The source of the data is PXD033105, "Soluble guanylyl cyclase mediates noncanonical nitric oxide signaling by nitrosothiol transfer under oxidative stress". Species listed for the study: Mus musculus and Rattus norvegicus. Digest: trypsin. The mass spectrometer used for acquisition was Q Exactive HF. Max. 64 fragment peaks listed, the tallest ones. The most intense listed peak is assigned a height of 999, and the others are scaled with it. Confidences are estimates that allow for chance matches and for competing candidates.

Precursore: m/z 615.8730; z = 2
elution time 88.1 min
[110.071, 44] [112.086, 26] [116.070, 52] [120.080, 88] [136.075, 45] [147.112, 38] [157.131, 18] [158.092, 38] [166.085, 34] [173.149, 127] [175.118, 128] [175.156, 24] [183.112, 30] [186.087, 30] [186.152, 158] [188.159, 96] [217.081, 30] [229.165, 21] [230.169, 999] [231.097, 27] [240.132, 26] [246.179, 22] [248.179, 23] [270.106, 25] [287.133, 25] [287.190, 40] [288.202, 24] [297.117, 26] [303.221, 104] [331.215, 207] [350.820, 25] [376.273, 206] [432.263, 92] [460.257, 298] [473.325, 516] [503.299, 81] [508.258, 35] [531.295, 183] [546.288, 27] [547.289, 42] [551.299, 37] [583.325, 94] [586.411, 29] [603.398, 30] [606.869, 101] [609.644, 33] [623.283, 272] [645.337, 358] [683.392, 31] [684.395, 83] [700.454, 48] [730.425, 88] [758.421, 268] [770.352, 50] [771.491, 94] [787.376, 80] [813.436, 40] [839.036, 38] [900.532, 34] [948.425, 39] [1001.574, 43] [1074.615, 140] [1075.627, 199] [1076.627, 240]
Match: [TMT6plex]-TEANLPK[TMT6plex]
Est. probability: 0.99
Modifications: a TMT 6/10/11-plex tag on the N-terminus and a TMT 6/10/11-plex tag on K7
Monoisotopic mass: 1229.7385 Da
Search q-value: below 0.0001
Neutral mass: 1229.731 Da
Stretches of unproven order: none
Fragment ions: 230.169 = whole tag | 303.221 = a1+ | 331.215 = b1+ | 376.273 = y1+ | 432.263 = a2+ | 460.257 = b2+ | 473.325 = y2+ | 503.299 = a3+ | 531.295 = b3+ | 586.411 = y3+ | 606.869 = prec-H2O++ | 645.337 = b4+ | 700.454 = y4+ | 730.425 = a5+ | 758.421 = b5+ | 771.491 = y5+ | 900.532 = y6+